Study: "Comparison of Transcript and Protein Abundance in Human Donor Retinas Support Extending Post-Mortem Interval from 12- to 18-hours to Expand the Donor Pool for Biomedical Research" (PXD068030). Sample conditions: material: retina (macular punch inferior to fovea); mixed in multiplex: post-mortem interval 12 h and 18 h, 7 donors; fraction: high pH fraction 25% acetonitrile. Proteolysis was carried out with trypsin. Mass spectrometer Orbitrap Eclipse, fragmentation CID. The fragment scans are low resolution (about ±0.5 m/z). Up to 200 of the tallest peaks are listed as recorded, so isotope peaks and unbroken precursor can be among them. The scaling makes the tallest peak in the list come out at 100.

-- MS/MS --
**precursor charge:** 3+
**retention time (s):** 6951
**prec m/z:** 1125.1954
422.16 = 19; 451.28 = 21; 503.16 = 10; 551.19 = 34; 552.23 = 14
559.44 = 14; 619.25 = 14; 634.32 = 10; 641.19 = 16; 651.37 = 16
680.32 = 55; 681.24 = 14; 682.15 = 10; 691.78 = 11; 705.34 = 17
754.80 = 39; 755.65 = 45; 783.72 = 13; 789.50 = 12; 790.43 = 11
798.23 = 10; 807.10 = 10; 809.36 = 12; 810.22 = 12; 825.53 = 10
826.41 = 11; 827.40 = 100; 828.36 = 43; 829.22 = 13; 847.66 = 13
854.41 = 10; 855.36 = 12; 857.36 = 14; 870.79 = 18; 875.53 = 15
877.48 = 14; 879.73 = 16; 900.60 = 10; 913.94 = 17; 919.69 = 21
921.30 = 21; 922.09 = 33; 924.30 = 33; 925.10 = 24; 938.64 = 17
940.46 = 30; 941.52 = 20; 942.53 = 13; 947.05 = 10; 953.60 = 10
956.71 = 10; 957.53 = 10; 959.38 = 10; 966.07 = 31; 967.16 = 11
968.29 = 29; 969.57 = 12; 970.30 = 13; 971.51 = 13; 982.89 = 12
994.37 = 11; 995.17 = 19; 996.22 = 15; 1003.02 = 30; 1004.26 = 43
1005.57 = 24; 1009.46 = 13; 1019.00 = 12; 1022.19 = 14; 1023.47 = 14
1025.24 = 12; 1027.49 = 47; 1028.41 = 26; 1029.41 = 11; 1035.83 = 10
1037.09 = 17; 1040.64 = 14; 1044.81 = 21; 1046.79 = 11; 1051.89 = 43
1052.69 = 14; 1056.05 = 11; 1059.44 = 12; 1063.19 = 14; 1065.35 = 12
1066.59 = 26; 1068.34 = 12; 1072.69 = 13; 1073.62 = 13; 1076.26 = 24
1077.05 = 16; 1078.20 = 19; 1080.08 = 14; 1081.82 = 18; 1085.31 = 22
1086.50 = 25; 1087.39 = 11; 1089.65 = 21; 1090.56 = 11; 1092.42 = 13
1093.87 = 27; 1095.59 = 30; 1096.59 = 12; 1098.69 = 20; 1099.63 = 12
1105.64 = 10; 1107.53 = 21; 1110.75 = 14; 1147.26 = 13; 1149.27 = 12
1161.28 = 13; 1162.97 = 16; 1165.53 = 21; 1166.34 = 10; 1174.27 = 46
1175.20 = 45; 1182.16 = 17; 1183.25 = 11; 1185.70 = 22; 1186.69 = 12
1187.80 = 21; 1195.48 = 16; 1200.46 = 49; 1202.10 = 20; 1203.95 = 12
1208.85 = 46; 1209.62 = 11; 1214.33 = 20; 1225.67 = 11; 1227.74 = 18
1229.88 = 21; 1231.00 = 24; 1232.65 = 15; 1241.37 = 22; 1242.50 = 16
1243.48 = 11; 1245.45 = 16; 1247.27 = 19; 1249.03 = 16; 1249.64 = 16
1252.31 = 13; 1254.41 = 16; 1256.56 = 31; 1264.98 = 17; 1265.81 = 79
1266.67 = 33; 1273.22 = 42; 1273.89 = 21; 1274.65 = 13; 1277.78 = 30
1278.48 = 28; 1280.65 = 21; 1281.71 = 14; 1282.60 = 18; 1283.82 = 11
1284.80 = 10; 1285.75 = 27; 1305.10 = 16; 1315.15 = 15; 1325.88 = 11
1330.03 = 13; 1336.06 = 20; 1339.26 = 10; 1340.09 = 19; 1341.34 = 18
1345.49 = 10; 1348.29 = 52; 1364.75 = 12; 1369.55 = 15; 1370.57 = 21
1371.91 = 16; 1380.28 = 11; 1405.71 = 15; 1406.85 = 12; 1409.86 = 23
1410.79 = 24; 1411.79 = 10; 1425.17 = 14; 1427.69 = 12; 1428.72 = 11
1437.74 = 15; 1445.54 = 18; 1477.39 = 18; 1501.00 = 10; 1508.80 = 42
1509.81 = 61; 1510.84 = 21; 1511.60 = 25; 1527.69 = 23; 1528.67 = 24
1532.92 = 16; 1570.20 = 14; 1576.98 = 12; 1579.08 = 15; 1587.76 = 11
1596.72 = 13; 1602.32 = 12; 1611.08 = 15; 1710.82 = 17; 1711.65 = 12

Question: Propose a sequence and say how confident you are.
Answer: (+304.21)-AEELQEIYEVSDMYQLTSLFEEC(+57.02)SR [0.99]

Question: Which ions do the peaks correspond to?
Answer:
422.16	y3
551.19	y4
552.23	y4 isotope
634.32	b3
680.32	y5
681.24	y5 isotope
809.36	y6-H2O
827.40	y6
828.36	y6 isotope
875.53	b5
940.46	y7
941.52	y7 isotope
1003.02	b14++
1009.46	y8-H2O
1027.49	y8
1028.41	y8 isotope
1174.27	b17++
1185.70	y19++
1208.85	b18-H2O++
1280.65	b8
1281.71	b8 isotope
1508.80	b10
1710.82	b12
1711.65	b12 isotope

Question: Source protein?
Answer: Kelch repeat and BTB domain-containing protein 4 (KBTBD4, Q9NVX7), residues 128 to 152.

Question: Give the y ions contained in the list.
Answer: y3, y4, y5, y6, y7, y8 and y19.

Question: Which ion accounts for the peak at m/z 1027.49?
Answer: Ion: y8. m/z: 1027.49. Corresponds to the last 8 residues (SLFEECSR), charge 1+.

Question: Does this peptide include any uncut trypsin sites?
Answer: Zero.